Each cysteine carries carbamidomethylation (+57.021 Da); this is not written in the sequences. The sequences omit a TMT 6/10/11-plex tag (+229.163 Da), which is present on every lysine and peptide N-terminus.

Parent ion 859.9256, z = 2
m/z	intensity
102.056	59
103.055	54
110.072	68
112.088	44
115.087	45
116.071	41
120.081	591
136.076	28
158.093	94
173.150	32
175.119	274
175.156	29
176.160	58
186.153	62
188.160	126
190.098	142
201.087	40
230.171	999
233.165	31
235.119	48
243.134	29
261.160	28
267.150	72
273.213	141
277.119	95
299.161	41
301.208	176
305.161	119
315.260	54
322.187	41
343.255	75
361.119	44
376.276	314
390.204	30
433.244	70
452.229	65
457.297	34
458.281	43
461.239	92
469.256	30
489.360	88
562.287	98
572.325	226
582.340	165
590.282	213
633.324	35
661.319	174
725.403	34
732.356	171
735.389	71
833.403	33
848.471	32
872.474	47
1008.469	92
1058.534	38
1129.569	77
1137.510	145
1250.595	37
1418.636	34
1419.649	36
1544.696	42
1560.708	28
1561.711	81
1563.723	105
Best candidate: ACEAAEFELFFR (prob. 99%)
Elemental formula: C76[13C]4H116N17[15N]O22S
Precursor mass error: +1.7 ppm
Cleavages seen: 10 of 11
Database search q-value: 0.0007
Protein match: Nicotinate phosphoribosyltransferase (Naprt, Q8CC86)
Location: 35-46
Precursor neutral mass: 1717.837 Da
Interpreted peaks: tag ion at 230.171 | imm F at 120.081 | y1 at 175.119 | b3 at 590.282 | b1 at 301.208 | b4 at 661.319 | b5 at 732.356 | y4 at 582.340 | b8 at 1137.510 | a1 at 273.213 | y2-NH3 at 305.161 | a3 at 562.287 | int. EF at 277.119 | y1-NH3 at 158.093 | b7 at 1008.469 | b2 at 461.239 | y9 at 1129.569 | a2 at 433.244 | y3-NH3 at 452.229 | imm E at 102.056 | imm R-NH3 at 112.088 | int. CEA at 361.119 | y2 at 322.187 | int. EA at 201.087 | y8 at 1058.534 | b9 at 1250.595 | y11 iso1 at 1419.649 | a4 at 633.324 | y11 at 1418.636 | int. LF-CO at 233.165 | int. FEL at 390.204 | y3 at 469.256 | int. EL at 243.134 | int. LF at 261.160

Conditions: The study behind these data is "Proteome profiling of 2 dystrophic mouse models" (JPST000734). The sample is from Mus musculus. Recorded for this sample: strain: C57BL/6 background; material: tibialis anterior muscle; health: mixed: healthy and Duchenne muscular dystrophy models; time: 16 weeks of age; multiplexed genotypes: wild type, mdx, mdx52 (3 mice each); fraction: IEF fraction 35. Proteolytic enzyme: trypsin. The measurements used Q Exactive as the mass spectrometer and HCD for fragmentation.